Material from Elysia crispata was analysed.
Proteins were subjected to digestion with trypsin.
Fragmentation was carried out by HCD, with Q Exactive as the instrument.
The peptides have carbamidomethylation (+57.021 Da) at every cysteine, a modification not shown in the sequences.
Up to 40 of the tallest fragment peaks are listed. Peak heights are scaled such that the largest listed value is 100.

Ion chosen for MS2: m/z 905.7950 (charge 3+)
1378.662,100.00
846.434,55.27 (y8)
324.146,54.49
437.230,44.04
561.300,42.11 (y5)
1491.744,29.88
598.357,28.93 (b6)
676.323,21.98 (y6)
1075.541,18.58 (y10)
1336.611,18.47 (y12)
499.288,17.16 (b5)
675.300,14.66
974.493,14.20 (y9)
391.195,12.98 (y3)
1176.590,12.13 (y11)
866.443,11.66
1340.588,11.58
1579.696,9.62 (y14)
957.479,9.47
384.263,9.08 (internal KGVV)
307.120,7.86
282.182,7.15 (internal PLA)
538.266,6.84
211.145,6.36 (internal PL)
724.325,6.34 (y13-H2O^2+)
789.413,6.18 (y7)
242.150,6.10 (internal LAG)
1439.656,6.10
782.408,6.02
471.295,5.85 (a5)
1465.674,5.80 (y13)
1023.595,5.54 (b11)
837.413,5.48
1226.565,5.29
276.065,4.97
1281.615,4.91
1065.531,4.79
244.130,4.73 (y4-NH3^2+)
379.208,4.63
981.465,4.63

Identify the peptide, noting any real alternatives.
1. VDKGVVPLAGSINECTTQGLDGLSER (near certain)